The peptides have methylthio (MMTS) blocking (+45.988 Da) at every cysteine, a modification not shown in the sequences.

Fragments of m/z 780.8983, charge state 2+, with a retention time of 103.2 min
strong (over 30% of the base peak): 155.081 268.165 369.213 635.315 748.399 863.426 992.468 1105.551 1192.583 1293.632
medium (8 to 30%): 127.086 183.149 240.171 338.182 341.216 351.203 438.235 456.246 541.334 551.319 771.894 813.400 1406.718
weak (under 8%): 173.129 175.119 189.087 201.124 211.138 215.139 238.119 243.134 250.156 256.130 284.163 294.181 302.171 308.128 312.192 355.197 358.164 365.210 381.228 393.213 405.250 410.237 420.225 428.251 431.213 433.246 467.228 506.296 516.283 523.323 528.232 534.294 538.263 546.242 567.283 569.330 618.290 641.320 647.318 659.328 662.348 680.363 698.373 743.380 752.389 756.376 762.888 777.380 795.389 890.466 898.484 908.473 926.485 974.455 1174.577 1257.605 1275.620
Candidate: GPITSIEDIPAEYR
How sure: almost certain, 99%
Theoretical neutral mass: 1559.7831 Da | Share of listed intensity explained: 91% | Bond coverage: 13 of 13 | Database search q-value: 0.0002 | Species: Heligmosomoides polygyrus | Neutral mass: 1559.782 Da | Stretches of unproven order: none
Assigned peaks: a2+ 127.09; b2+ 155.08; int SI-CO 173.13; y1+ 175.12; int TS 189.09; int SI 201.12; int IT 215.14; a3+ 240.17; int IE 243.13; b3-H2O+ 250.16; b3+ 268.17; int ITS-H2O 284.16; int PIT-H2O 294.18; int ITS 302.17; int PIT 312.19; y2+ 338.18; a4+ 341.22; b4-H2O+ 351.20; b4+ 369.21; a5+ 428.25; int TSIE 431.21; b5-H2O+ 438.24; b5+ 456.25; y3+ 467.23; y4+ 538.26; a6+ 541.33; b6-H2O+ 551.32; b6+ 569.33; y5-NH3+ 618.29; y5+ 635.32; y11++ 647.32; b7-H2O+ 680.36; b7+ 698.37; y13-H2O++ 743.38; y6+ 748.40; y13++ 752.39; precursor-H2O++ 771.89; b8-H2O+ 795.39; b8+ 813.40; y7+ 863.43; a9+ 898.48; b9-H2O+ 908.47; b9+ 926.49; y8-H2O+ 974.46; y8+ 992.47; y9+ 1105.55; y10-H2O+ 1174.58; y10+ 1192.58; y11-H2O+ 1275.62; y11+ 1293.63; y12+ 1406.72

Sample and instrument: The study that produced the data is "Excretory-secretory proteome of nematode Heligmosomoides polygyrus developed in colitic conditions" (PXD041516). The sample analysed here came from Heligmosomoides polygyrus bakeri. Peptides were produced with trypsin as the protease. What were the spectra measured on? LTQ Orbitrap Elite.